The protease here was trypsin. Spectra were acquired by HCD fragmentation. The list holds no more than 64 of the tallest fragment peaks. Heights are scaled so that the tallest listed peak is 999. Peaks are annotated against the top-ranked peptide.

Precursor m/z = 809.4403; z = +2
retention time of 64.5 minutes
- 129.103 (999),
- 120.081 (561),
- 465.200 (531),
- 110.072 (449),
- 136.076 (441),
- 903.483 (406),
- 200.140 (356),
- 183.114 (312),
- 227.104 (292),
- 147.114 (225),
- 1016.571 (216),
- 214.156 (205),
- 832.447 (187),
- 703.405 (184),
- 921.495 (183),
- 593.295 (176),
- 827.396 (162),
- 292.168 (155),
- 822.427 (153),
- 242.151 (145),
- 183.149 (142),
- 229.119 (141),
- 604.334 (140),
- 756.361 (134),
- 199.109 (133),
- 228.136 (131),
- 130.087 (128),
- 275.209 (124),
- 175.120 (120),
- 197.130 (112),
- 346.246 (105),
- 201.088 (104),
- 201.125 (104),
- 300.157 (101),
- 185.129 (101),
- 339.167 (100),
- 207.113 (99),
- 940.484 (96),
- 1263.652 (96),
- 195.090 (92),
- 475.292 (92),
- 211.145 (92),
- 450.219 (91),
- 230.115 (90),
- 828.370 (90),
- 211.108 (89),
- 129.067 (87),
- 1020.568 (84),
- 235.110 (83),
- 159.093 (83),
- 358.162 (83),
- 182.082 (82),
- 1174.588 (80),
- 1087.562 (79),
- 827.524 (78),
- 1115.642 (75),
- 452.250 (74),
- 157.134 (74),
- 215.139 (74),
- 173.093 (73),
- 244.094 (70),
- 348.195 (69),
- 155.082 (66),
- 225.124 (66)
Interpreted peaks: y1 +K 147.114; y4 +SES 450.219; y8 822.427; y9 +V 921.495; y10 +V 1020.568; y12 +DQ 1263.652; b2 +QL 242.151; y1-H2O 129.103; y1-NH3 130.087; y9-H2O 903.483; b2-NH3 225.124; b4-H2O 452.250; a2 214.156
ID: QLIDQVVSTALSESK
Match probability: 99%
Modified residues: none; Chemical formula: C69H120N18O26; Theoretical neutral mass: 1616.8621 Da; Error: +2.4 ppm; Intensity explained: 27%; Bond coverage: 7 of 14